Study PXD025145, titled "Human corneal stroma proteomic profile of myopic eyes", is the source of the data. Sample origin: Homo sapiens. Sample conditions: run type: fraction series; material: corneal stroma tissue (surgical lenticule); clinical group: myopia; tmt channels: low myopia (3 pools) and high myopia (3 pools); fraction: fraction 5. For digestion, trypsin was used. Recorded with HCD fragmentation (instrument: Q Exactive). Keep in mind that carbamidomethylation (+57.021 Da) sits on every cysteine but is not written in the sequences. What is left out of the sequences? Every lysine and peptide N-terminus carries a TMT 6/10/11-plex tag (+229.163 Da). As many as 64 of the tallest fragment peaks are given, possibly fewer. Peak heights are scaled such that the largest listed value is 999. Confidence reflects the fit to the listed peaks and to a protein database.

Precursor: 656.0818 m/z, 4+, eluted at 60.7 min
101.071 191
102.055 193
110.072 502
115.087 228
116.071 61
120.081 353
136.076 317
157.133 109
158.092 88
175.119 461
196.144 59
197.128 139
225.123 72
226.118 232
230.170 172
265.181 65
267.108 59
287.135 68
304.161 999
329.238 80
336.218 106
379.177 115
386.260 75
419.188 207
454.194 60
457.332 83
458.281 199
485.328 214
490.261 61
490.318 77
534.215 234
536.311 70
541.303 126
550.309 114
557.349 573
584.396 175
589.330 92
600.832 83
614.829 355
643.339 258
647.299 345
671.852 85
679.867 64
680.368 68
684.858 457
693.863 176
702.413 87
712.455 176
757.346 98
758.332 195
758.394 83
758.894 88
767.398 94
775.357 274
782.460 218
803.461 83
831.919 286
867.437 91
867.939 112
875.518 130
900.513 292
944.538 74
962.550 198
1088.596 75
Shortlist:
  VGVVQYSHEGTFEAIQLDDER (99%)
Elemental formula: C112[13C]4H178N29[15N]O39
Monoisotopic mass: 2620.2972 Da
Error: +0.3 ppm
Matched intensity: 72%
Bond coverage: 20 of 20
Measured neutral mass: 2620.298 Da
Stretches of unproven order: none
Matched peaks:
304.161: y(2)
110.072: immonium H
175.119: y(1)
684.858: b(11)-H2O^2
614.829: b(9)^2
120.081: immonium F
647.299: y(5)
136.076: immonium Y
831.919: b(13)^2
775.357: y(6)
643.339: b(10)^2
534.215: y(4)
485.328: b(3)
419.188: y(3)
962.550: b(7)
758.332: y(6)-NH3
102.055: immonium E
101.071: immonium Q
712.455: b(5)
693.863: b(11)^2
584.396: b(4)
230.170: cleaved tag
875.518: b(6)
541.303: b(8)-H2O^2
379.177: y(6)-H2O^2
550.309: b(8)^2
867.939: b(14)^2 13C
757.346: y(6)-H2O
767.398: b(12)^2
867.437: b(14)^2
758.894: b(12)-H2O^2 13C
158.092: y(1)-NH3
457.332: a(3)
758.394: b(12)-H2O^2
329.238: b(1)
386.260: b(2)
944.538: b(7)-H2O
287.135: y(2)-NH3
267.108: int(HE)